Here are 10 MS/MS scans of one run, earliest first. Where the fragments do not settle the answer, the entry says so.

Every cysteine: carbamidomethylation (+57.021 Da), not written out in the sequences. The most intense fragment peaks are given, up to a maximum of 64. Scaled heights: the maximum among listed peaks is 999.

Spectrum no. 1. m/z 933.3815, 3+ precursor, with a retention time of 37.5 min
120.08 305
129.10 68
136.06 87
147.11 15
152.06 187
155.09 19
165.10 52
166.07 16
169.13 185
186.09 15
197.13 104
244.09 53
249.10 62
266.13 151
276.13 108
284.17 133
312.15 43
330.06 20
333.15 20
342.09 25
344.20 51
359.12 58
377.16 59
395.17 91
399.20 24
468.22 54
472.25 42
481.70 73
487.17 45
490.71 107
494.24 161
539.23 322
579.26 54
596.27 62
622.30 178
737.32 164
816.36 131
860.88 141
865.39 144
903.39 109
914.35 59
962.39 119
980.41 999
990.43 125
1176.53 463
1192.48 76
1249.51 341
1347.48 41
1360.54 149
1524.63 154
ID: HQEVQDQDPVFQGSDSSGYQS[+79.9663]DHK
Reliability: near certain
Mods: phosphorylation on S21; Explained intensity: 90%; Organism: Homo sapiens
Assigned peaks: y1 at 147.11; y2 at 284.17; y3 at 399.20; y7 at 914.35; y12 at 1347.48; b2 at 266.13; b3 at 395.17; b4 at 494.24; b5 at 622.30; b6 at 737.32; b7 at 865.39; b8 at 980.41; b8^2 at 490.71; b9^2 at 539.23; b10 at 1176.53; y1-18 at 129.10; y4-98 at 468.22; y5-98 at 596.27; y7-98 at 816.36; y8-98 at 903.39; y9-98 at 990.43; y11-98 at 1192.48; y12-98 at 1249.51; y14-98 at 1524.63; y16-98^2 at 860.88; b2-17 at 249.10; b3-18 at 377.16; b8-18 at 962.39; b8-18^2 at 481.70; internal PV-28 at 169.13; internal QG at 186.09; internal PV at 197.13; internal QD at 244.09; internal FQ at 276.13; internal DPV at 312.15; internal FQG at 333.15; internal PVF at 344.20; internal DQD at 359.12; internal PVFQ at 472.25; internal QDQD at 487.17; immonium F at 120.08

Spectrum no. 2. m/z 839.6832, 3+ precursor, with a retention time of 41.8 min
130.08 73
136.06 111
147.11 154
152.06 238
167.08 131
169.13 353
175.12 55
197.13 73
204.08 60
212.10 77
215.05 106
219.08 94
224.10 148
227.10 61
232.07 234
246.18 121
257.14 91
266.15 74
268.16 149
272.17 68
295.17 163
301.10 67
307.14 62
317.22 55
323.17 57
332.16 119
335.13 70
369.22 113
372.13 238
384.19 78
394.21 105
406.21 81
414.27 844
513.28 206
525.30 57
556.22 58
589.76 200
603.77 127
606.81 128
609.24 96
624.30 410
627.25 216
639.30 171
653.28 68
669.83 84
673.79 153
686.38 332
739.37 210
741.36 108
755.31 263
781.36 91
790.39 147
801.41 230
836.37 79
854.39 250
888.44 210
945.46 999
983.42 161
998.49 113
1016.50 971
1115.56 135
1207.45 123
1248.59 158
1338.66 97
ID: ACAS[+79.9663]PSAQVEGS[+79.9663]PVAGSDGSQPAVK
Reliability: very likely
Lower-ranked matches: ACASPS[+79.9663]AQVEGS[+79.9663]PVAGSDGSQPAVK - long shot
Same sequence; the site is what is uncertain.
Mods: phosphorylation on S4 and phosphorylation on S12; Explained intensity: 58%; Organism: Homo sapiens
Assigned peaks for the first candidate: y1 at 147.11; y2 at 246.18; y3 at 317.22; y4 at 414.27; y7 at 686.38; y8 at 801.41; y9 at 888.44; y10 at 945.46; y11 at 1016.50; y12 at 1115.56; y13^2 at 606.81; b2 at 232.07; y1-17 at 130.08; y5-17 at 525.30; y11-18 at 998.49; y15-98 at 1338.66; y15-98^2 at 669.83; b4-98 at 372.13; b6-98 at 556.22; b7-98 at 627.25; b8-98 at 755.31; b9-98 at 854.39; b10-98 at 983.42; b12-98 at 1207.45; a2 at 204.08; internal PV at 197.13; internal PVA at 268.16; internal PSAQ at 384.19

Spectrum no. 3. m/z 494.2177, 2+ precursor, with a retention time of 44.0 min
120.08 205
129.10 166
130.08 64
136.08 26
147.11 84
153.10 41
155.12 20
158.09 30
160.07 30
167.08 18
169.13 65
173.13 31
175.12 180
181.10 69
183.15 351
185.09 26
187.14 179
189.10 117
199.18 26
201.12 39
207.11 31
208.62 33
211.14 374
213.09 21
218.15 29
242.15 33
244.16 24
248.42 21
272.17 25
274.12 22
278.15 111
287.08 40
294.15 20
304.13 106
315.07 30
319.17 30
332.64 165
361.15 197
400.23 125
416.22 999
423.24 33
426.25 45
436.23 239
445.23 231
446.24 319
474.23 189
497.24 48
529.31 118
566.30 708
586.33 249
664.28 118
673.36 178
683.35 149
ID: FS[+79.9663]SSVPQR
Reliability: very likely
Mods: phosphorylation on S2; Explained intensity: 20%; Organism: Homo sapiens
Assigned peaks: y1 at 175.12; y3 at 400.23; y5 at 586.33; y6 at 673.36; b2 at 315.07; y1-17 at 158.09; b3-98 at 304.13; a2 at 287.08; parent-98^2 at 445.23; immonium F at 120.08

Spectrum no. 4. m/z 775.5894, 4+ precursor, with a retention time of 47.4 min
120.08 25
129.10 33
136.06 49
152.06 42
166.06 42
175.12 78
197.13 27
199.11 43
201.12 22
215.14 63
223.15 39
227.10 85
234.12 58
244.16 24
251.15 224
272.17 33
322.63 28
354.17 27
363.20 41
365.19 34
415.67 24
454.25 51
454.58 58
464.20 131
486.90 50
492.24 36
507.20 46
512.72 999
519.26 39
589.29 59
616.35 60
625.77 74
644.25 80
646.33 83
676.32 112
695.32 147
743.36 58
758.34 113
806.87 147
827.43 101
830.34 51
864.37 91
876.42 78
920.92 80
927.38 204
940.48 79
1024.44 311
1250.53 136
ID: LHNGNAS[+79.9663]PPRVPS[+79.9663]PPPAPEPPWHCGDR
Reliability: very likely
Mods: phosphorylation on S7 and phosphorylation on S13; Explained intensity: 74%; Organism: Homo sapiens
Assigned peaks: y1 at 175.12; y4 at 507.20; y5 at 644.25; y5^2 at 322.63; y6 at 830.34; y6^2 at 415.67; y7 at 927.38; y7^2 at 464.20; y8 at 1024.44; y8^2 at 512.72; y10 at 1250.53; y10^2 at 625.77; y13^2 at 758.34; y14^2 at 806.87; b2 at 251.15; b3 at 365.19; b7-98 at 676.32; b13-98^2 at 695.32; b17-98^2 at 876.42; a2 at 223.15; internal VP at 197.13; internal PE-28 at 199.11; internal PE at 227.10; internal PPPA at 363.20; internal PPAPE at 492.24; internal PPPAPE at 589.29

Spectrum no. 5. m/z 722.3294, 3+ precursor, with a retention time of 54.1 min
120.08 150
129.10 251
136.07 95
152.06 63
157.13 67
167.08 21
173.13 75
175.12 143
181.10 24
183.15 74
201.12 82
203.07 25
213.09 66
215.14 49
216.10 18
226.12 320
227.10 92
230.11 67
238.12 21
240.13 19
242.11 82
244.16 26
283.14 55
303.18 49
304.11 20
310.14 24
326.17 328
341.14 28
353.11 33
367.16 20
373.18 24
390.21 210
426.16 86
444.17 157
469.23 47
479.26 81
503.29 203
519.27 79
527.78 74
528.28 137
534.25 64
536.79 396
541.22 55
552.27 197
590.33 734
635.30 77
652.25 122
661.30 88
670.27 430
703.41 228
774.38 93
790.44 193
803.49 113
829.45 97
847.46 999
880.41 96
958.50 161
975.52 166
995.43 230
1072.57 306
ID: SDTGT[+79.9663]PEPLDPQGSLSLSQR
Reliability: very likely
Mods: phosphorylation on T5; Explained intensity: 78%; Organism: Homo sapiens
Assigned peaks: y1 at 175.12; y2 at 303.18; y3 at 390.21; y4 at 503.29; y5 at 590.33; y6 at 703.41; y7 at 790.44; y8 at 847.46; y9 at 975.52; y10 at 1072.57; y10^2 at 536.79; b2 at 203.07; b3 at 304.11; y3-17 at 373.18; y8-18 at 829.45; y9-17 at 958.50; y9-18^2 at 479.26; y10-18^2 at 527.78; y10-17^2 at 528.28; b5-98 at 444.17; b6-98 at 541.22; b7-98 at 670.27; b9-98 at 880.41; b10-98 at 995.43; internal SL-28 at 173.13; internal SL at 201.12; internal DP at 213.09; internal SQ at 216.10; internal PQ at 226.12; internal PE at 227.10; internal PQG at 283.14; internal PLD at 326.17; internal DPQ at 341.14; internal PEPLD at 552.27

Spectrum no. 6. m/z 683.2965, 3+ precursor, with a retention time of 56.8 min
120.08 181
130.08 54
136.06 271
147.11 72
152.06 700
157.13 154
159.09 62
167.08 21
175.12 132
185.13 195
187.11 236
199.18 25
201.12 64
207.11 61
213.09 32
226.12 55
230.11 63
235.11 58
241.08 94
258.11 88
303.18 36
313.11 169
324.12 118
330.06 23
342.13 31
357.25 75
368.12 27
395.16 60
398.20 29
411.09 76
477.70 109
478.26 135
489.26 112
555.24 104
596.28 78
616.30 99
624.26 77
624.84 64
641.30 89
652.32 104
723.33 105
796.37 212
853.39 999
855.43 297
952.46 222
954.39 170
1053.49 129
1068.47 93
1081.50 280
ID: S[+79.9663]QDLESVQEVGGSYWQR
Reliability: near certain
Mods: phosphorylation on S1; Explained intensity: 38%; Organism: Homo sapiens
Assigned peaks: y1 at 175.12; y2 at 303.18; y3 at 489.26; y4 at 652.32; y6 at 796.37; y7 at 853.39; y8 at 952.46; y9 at 1081.50; b3 at 411.09; y10-18^2 at 596.28; b3-98 at 313.11; b5-98 at 555.24; immonium W at 159.09

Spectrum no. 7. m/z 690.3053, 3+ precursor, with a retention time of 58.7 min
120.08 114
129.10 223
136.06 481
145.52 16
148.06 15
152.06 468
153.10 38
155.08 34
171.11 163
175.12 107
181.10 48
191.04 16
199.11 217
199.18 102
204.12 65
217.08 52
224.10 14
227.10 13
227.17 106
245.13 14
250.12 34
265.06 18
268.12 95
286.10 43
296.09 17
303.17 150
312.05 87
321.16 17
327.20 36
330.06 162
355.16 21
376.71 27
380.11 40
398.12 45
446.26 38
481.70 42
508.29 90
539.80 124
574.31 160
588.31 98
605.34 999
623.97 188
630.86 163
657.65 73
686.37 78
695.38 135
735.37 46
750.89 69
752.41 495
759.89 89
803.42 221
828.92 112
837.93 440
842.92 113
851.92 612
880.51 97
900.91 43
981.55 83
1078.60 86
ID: T[+79.9663]PSSEEIS[+79.9663]PTKFPGLYR
Reliability: likely
Lower-ranked matches: TPS[+79.9663]SEEIS[+79.9663]PTKFPGLYR - long shot
Same sequence; the site is what is uncertain.
Organism: Homo sapiens
Assigned peaks for the first candidate: y1 at 175.12; y4 at 508.29; y5 at 605.34; y5^2 at 303.17; y6 at 752.41; y6^2 at 376.71; y7 at 880.51; y8 at 981.55; y9 at 1078.60; y9^2 at 539.80; y2-17 at 321.16; y5-17 at 588.31; y10-98^2 at 574.31; y11-98^2 at 630.86; y12-98^2 at 695.38; y13-98^2 at 759.89; y14-98^2 at 803.42; b2-98 at 181.10; b4-98 at 355.16; parent-98^3 at 657.65; internal PG at 155.08; internal GL at 171.11; internal PT at 199.11; internal SE at 217.08; internal FP at 245.13; internal S[+79.9663]P at 265.06; internal PTK at 327.20; immonium F at 120.08

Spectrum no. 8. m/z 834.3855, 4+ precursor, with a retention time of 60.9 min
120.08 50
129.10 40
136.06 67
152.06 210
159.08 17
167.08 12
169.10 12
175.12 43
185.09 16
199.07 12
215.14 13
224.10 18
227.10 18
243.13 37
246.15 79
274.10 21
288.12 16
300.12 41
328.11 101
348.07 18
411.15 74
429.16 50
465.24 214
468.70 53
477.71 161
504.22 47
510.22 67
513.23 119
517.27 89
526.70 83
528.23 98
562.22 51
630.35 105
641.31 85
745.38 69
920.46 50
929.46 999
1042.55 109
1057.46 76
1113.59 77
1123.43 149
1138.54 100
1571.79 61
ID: S[+79.9663]PGKAEAESDALPDDTVIESEALPSDIAAEAR
Reliability: toss-up
Lower-ranked matches: SPGKAEAES[+79.9663]DALPDDTVIESEALPSDIAAEAR - toss-up
Same sequence; the site is what is uncertain.
Organism: Homo sapiens
Assigned peaks for the first candidate: y1 at 175.12; y2 at 246.15; y5 at 517.27; y6 at 630.35; y7 at 745.38; y9 at 929.46; y9^2 at 465.24; y10 at 1042.55; y11 at 1113.59; y15 at 1571.79; b10^2 at 526.70; b11 at 1123.43; b11^2 at 562.22; b2-98 at 167.08; b3-98 at 224.10; b10-98^2 at 477.71; b11-98^2 at 513.23; b12-98 at 1138.54; internal PS at 185.09; internal IE-28 at 215.14; internal IE at 243.13; internal SDA at 274.10; internal AES at 288.12; internal PSD at 300.12; internal PDD at 328.11; internal PDDT at 429.16; internal PDDTV at 528.23; internal PDDTVI at 641.31

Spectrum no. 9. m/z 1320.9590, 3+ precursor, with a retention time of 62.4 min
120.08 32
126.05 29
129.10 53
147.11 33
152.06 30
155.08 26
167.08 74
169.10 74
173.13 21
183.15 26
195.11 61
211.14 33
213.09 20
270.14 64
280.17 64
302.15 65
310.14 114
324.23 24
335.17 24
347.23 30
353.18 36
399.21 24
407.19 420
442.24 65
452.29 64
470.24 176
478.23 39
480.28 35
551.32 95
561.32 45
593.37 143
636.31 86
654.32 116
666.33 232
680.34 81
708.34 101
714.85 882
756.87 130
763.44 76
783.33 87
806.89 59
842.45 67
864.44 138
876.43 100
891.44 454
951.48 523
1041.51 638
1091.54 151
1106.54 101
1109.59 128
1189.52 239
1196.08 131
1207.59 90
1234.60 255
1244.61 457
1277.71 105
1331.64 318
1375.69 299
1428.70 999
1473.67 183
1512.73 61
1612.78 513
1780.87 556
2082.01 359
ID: S[+79.9663]LSPILPGRHS[+79.9663]PAPPPDPGFPAPSPPPADSPSEGFSLK
Reliability: likely
Lower-ranked matches: SLS[+79.9663]PILPGRHS[+79.9663]PAPPPDPGFPAPSPPPADSPSEGFSLK - long shot
Same sequence; the site is what is uncertain.
Organism: Homo sapiens
Assigned peaks for the first candidate: y1 at 147.11; y3 at 347.23; y5 at 551.32; y8 at 864.44; y9 at 951.48; y12 at 1234.60; y13 at 1331.64; y13^2 at 666.33; y14 at 1428.70; y14^2 at 714.85; y16 at 1612.78; y16^2 at 806.89; y18 at 1780.87; y21 at 2082.01; y21^2 at 1041.51; y24^2 at 1196.08; y25^2 at 1244.61; b13 at 1473.67; y1-18 at 129.10; b3-98 at 270.14; b5-98 at 480.28; b6-98 at 593.37; b11-98 at 1207.59; b13-98 at 1375.69; b17-98^2 at 891.44; internal PG at 155.08; internal PA at 169.10; internal PI-28 at 183.15; internal PP at 195.11; internal PI at 211.14; internal PD at 213.09; internal PGF at 302.15; internal PPD at 310.14; internal PIL at 324.23; internal PAPS at 353.18; internal PPPD at 407.19; internal PGFPA at 470.24; internal PPPAD at 478.23; immonium F at 120.08

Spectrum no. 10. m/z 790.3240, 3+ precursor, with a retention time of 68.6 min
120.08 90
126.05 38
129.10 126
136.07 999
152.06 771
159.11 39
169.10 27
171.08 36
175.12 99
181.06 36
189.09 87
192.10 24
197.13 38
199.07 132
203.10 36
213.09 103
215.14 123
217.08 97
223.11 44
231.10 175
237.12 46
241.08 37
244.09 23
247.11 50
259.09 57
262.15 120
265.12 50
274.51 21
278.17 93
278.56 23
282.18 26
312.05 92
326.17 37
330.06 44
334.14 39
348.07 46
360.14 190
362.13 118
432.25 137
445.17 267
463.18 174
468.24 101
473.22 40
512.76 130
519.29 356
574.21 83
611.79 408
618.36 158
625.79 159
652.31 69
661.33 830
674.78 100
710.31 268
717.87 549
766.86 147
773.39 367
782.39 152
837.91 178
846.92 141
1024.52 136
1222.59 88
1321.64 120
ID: ESYTEEIVS[+79.9663]EAES[+79.9663]HVSGISR
Reliability: very likely
Mods: phosphorylation on S9 and phosphorylation on S13; Explained intensity: 25%; Organism: Homo sapiens
Assigned peaks: y1 at 175.12; y2 at 262.15; y4 at 432.25; y5 at 519.29; y6 at 618.36; b2 at 217.08; y10-98 at 1024.52; y10-98^2 at 512.76; y13-98^2 at 710.31; y14-98^2 at 766.86; b2-18 at 199.07; b3-18 at 362.13; b4-18 at 463.18; a2 at 189.09; internal TEE at 360.14; internal TEEI at 473.22

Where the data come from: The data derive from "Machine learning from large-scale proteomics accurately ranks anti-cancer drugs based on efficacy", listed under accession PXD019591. Species sampled: Homo sapiens. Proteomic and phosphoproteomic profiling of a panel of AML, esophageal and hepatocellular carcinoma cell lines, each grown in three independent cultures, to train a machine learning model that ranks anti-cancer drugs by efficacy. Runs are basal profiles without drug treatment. Protease: trypsin. The instrument used was Q Exactive Plus.